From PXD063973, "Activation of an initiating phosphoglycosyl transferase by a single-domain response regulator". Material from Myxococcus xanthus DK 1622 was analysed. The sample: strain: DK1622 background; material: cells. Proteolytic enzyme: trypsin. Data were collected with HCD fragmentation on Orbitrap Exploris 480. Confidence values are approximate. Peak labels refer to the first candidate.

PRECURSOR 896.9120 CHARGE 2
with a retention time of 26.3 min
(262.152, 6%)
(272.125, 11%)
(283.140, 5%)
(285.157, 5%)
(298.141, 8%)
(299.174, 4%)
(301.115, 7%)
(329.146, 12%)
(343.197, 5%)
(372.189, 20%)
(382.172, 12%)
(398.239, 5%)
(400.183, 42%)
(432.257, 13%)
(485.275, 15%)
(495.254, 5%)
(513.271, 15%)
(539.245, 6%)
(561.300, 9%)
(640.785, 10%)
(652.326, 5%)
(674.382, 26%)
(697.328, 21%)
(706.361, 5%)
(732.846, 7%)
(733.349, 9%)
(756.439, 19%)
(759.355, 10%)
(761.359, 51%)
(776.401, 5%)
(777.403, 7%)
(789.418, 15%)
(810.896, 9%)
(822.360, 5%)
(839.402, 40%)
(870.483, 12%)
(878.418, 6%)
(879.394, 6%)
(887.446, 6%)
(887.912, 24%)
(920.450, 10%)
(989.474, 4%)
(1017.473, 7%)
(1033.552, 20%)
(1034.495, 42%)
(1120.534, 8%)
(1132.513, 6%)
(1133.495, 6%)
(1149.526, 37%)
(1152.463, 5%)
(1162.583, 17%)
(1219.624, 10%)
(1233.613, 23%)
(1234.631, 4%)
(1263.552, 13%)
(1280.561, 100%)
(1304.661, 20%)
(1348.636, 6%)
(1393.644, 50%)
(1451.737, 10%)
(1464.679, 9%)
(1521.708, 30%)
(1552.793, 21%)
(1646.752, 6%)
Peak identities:
432.257 y3+ +REK
561.300 y4+ +E
674.382 y5+ +L
789.418 y6+ +D
920.450 y7+ +M
1034.495 y8+ +N
1149.526 y9+ +D
1280.561 y10+ +M
640.785 y10++
1393.644 y11+ +I
697.328 y11++
1464.679 y12+ +A
732.846 y12++
1521.708 y13+ +G
761.359 y13++
810.896 y14++ +V
839.402 y15++ +G
272.125 b3+ +DGV
329.146 b4+ +G
400.183 b5+ +A
513.271 b6+ +I
1017.473 y8-NH3+
382.172 b5-H2O+
495.254 b6-H2O+
372.189 a5+
485.275 a6+
887.912 parent-H2O++
285.157 GVGA internal
733.349 y12++ 13C
Peptide: DGVGAIMDNMDLEREK
How sure: 0.99
Mods: none
Elemental formula: C72H121N21O28S2
Calculated mass: 1791.8131 Da
Intensity explained: 68%
Backbone bonds with an ion: 13 of 15
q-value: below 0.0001
From protein: Elongation factor G 1 (fusA1, Q1D9P5)
Location: 47-62
Order not shown by the fragments: R14-K16